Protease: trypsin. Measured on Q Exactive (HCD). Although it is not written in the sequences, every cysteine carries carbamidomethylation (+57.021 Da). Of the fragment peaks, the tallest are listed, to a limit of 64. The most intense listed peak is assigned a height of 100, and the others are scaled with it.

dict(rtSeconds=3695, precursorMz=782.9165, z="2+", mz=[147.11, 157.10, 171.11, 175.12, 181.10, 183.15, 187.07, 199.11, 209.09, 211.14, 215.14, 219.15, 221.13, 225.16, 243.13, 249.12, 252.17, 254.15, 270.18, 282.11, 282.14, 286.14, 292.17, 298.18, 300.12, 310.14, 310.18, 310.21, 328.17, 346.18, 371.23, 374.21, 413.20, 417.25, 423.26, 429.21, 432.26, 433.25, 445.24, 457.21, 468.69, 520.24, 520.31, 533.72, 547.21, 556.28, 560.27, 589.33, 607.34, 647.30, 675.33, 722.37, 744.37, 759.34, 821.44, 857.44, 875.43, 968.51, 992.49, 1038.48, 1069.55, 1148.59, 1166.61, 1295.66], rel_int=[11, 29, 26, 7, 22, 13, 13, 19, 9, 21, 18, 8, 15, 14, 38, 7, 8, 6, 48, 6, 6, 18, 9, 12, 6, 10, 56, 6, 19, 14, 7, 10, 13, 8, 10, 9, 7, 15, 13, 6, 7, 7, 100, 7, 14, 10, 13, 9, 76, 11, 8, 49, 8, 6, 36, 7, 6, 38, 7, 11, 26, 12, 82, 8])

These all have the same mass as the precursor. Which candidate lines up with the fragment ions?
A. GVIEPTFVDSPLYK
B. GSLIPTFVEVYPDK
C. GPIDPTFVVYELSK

Best fit: A
Matched b and y ions by option: 13 for A, 2 for B and 1 for C.

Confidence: 0.99
Identified fragments: 520.31 -> y4+, 1166.61 -> y10+, 607.34 -> y5+, 310.18 -> y2+, 722.37 -> y6+, 270.18 -> b3+, 243.13 -> int. IE, 968.51 -> y8+, 821.44 -> y7+, 157.10 -> b2+, 1069.55 -> y9+, 171.11 -> int. PT-CO, 181.10 -> int. PT-H2O, 211.14 -> int. PL, 199.11 -> int. PT, 328.17 -> int. PTF-H2O, 215.14 -> int. IE-CO, 221.13 -> int. TF-CO, 346.18 -> int. PTF, 183.15 -> int. PL-CO, 413.20 -> int. DSPL, 445.24 -> int. PTFV, 560.27 -> int. PTFVD, 1148.59 -> y10-H2O+, 298.18 -> int. SPL, 147.11 -> y1+, 647.30 -> int. PTFVDS, 423.26 -> y3+, 374.21 -> int. PLY, 292.17 -> y2-H2O+, 589.33 -> y5-H2O+, 1295.66 -> y11+, 252.17 -> b3-H2O+, 249.12 -> int. TF, 282.11 -> int. DSP-H2O, 300.12 -> int. DSP